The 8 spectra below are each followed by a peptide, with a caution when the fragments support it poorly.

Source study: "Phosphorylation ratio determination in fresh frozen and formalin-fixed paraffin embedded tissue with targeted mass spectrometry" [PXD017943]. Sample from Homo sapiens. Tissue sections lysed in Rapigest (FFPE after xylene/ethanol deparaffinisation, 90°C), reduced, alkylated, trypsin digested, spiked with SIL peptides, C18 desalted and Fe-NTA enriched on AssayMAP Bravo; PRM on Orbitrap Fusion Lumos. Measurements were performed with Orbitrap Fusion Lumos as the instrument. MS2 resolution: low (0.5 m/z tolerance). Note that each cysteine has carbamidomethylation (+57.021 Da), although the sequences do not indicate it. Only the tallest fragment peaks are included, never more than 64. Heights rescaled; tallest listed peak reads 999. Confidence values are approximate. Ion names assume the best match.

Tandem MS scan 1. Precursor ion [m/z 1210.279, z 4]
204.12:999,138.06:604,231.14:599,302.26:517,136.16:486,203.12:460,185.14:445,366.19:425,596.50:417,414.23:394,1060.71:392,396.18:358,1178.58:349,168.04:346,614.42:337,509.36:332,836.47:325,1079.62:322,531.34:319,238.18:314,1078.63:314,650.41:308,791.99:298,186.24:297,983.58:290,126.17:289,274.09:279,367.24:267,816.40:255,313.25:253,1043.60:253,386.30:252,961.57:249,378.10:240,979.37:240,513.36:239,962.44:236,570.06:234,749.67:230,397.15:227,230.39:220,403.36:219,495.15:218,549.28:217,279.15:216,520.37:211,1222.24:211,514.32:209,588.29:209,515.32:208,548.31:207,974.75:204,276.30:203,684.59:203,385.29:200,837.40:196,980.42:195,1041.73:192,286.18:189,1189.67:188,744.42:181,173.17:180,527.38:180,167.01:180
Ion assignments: no assignments
First choice: not identified

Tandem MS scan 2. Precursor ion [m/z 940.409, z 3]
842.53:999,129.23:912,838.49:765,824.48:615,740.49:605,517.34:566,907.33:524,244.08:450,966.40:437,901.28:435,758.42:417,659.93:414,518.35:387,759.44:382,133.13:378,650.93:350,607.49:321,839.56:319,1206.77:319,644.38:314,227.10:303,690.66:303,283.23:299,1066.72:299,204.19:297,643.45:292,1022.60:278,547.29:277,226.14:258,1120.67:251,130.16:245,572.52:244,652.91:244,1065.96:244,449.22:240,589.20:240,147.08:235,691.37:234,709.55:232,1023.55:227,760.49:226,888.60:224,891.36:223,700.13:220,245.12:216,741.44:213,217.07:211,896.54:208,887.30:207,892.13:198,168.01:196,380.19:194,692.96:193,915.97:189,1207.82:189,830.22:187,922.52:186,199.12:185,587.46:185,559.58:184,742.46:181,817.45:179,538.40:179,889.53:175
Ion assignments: 147.08 is y1 | 517.34 is y5 | 838.49 is y8 | 966.40 is y9 | 1023.55 is y10 | 1120.67 is y11 | 652.91 is y13++ | 901.28 is y18++ | 380.19 is b8++ | 758.42 is b16++ | 129.23 is y1-H2O | 643.45 is y7-H3PO4 | 1022.60 is y11-H3PO4 | 1206.77 is y13-H3PO4 | 644.38 is b7-H2O | 659.93 is b15-H3PO4++ | 709.55 is b16-H3PO4++ | 538.40 is b12++ or b17+++ | 740.49 is y8-H3PO4 or y16-H3PO4++ | 839.56 is y8 iso1 | 1207.82 is y13-H3PO4 iso1
First choice: GSHVHSGPTSAGS(+79.97)SSVPSPGQPGS(+79.97)PSVSK [25%] or GSHVHSGPTSAGSS(+79.97)SVPSPGQPGS(+79.97)PSVSK [15%] or GSHVHSGPTSAGSSS(+79.97)VPSPGQPGS(+79.97)PSVSK [15%] or GSHVHS(+79.97)GPTSAGSSSVPSPGQPGS(+79.97)PSVSK [15%]
The site of the modification is ambiguous.

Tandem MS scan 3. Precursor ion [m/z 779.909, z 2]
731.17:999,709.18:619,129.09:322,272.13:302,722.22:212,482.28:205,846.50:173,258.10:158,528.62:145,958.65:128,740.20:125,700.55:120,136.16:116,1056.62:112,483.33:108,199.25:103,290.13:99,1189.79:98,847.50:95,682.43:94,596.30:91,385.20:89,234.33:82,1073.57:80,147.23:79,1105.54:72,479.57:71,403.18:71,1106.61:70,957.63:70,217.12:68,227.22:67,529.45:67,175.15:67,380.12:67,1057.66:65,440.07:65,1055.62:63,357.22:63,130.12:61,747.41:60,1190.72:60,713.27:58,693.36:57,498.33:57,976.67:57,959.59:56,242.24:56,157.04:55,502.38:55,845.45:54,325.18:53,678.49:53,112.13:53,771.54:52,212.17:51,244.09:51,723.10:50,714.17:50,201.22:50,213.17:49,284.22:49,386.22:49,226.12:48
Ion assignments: 175.15 is y1 | 385.20 is b4 | 482.28 is b5 | 1106.61 is b11 | 157.04 is y1-H2O | 244.09 is a3 | 357.22 is a4 | 272.13 is y2 or b3 | 731.17 is precursor-H3PO4++
First choice: TAVIPINGSPRT(+79.97)PR [65%] or TAVIPINGS(+79.97)PRTPR [10%] or VNQCVIGTAQANRK [5%]

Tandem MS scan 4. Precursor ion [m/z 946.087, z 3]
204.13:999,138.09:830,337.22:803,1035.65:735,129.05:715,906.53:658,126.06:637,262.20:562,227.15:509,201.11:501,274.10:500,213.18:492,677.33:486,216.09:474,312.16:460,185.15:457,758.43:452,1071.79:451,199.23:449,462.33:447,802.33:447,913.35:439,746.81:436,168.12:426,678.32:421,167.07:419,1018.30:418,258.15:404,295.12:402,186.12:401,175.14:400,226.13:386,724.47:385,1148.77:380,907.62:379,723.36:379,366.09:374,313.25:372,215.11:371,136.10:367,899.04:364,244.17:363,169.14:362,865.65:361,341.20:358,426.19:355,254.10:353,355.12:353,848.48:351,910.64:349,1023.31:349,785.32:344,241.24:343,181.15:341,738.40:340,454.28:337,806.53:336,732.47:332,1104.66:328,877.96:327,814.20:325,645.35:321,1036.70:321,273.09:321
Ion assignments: no assignments
First choice: none found

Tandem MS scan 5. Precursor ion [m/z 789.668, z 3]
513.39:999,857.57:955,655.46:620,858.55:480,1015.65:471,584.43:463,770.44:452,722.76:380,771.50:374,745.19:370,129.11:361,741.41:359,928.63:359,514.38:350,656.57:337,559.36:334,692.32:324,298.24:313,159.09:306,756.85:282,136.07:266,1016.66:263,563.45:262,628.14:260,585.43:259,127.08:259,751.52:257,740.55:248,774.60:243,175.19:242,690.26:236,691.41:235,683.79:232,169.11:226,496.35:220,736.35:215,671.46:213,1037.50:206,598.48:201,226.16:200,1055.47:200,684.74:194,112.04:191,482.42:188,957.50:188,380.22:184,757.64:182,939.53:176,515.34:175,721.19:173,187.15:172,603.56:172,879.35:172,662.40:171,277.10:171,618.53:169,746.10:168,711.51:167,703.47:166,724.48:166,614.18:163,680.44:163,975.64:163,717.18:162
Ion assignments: 175.19 is y1 | 513.39 is y4 | 584.43 is y5 | 655.46 is y6 | 770.44 is y7 | 857.57 is y8 | 928.63 is y9 | 1015.65 is y10 | 187.15 is b2 | 1055.47 is b9 | 496.35 is y4-NH3 | 169.11 is b2-H2O | 957.50 is b9-H3PO4 | 1037.50 is b9-H2O | 563.45 is b11-H3PO4++ | 671.46 is b13-H3PO4++ | 711.51 is b13-H2O++ | 159.09 is a2 | 514.38 is y4 iso1 | 656.57 is y6 iso1 | 858.55 is y8 iso1 | 1016.66 is y10 iso1
First choice: SVSES(+79.97)HTSCPAESASDAAPLQR [35%] or SVS(+79.97)ESHTSCPAESASDAAPLQR [30%] or S(+79.97)VSESHTSCPAESASDAAPLQR [10%] or SVSESHT(+79.97)SCPAESASDAAPLQR [10%]
The site of the modification is ambiguous.
Source protein: TBC1 domain family member 22A (TBC1D22A, Q8WUA7); Residues: 143-164; Protein's organism: Homo sapiens

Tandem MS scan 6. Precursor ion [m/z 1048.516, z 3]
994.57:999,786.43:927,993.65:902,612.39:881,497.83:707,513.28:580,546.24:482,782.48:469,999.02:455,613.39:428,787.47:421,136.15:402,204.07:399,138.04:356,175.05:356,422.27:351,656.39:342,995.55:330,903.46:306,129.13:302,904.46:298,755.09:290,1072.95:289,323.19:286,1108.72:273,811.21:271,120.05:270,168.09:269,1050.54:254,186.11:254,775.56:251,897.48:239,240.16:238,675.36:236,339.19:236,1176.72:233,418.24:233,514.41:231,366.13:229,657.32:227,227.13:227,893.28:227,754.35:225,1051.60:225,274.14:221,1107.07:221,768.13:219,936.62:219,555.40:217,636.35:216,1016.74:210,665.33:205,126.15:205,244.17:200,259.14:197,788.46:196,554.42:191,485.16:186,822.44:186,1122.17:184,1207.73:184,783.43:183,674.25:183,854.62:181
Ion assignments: no assignments
First choice: unknown

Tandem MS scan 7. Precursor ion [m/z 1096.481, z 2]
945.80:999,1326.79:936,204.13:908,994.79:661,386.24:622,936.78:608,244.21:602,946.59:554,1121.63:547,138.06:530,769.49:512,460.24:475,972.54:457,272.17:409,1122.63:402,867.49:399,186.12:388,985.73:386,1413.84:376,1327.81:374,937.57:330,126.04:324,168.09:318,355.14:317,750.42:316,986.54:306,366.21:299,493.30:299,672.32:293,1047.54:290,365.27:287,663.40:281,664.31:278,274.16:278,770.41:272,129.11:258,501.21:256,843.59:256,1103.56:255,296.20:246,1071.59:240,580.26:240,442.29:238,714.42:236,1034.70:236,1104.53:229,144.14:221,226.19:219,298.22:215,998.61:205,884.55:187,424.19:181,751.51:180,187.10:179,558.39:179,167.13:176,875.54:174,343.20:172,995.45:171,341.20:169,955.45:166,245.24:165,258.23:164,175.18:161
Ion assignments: 175.18 is y1 | 272.17 is y2 | 386.24 is y3 | 501.21 is y4 | 714.42 is y6 | 843.59 is y7 | 972.54 is y8 | 1071.59 is y9 | 1326.79 is y12 | 1413.84 is y13 | 884.55 is y16++ | 258.23 is b3 | 1121.63 is b11 | 955.45 is y8-NH3 | 424.19 is b5-H3PO4 | 1103.56 is b11-H2O | 1047.54 is precursor-H3PO4++ | 1122.63 is b11 iso1 | 1327.81 is y12 iso1
First choice: GLSS(+79.97)PEQSPGTVEENVDNPR [85%] or GLSSPEQS(+79.97)PGTVEENVDNPR [10%]
The site of the modification is ambiguous.
Modified residues: phosphorylation on S4; Share of listed intensity explained: 30%; Source protein: Ras-specific guanine nucleotide-releasing factor 2 (RASGRF2, O14827); Residues: 791-810; Protein's organism: Homo sapiens; Order not fixed by the main ion series: G1-S3, P5-Q7, P9-T11, N15-V16

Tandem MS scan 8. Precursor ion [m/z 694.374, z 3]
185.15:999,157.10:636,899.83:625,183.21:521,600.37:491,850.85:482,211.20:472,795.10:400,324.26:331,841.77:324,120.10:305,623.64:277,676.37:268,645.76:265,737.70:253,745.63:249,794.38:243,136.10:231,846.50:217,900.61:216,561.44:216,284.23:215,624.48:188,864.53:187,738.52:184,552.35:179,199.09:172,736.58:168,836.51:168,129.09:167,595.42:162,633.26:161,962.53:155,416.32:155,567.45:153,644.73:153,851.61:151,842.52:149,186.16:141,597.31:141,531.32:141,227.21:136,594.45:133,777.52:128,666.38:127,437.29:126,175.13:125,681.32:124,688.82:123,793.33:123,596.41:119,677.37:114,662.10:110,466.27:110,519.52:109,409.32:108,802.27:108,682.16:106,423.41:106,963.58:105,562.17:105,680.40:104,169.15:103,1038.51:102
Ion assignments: 175.13 is y1 | 416.32 is y3 | 531.32 is y4 | 962.53 is y7 | 681.32 is y11++ | 794.38 is y13++ | 850.85 is y14++ | 899.83 is y15++ | 633.26 is y16+++ | 185.15 is b2 | 284.23 is b3 | 676.37 is y5-H2O | 777.52 is y6-H2O | 864.53 is y7-H3PO4 | 745.63 is y13-H3PO4++ | 157.10 is a2 or y1-H2O | 600.37 is y15+++ or y16-H3PO4+++ | 662.10 is precursor-H3PO4+++ | 136.10 is imm. Y | 677.37 is y5-H2O iso1
First choice: AIVPILLDANVS(+79.97)TYDKIR [65%] or AIVPILLDANVST(+79.97)YDKIR [35%]
The site of the modification is ambiguous.
Source protein: Syntaxin-binding protein 1 (STXBP1, P61764); Residues: 389-406; Protein's organism: Homo sapiens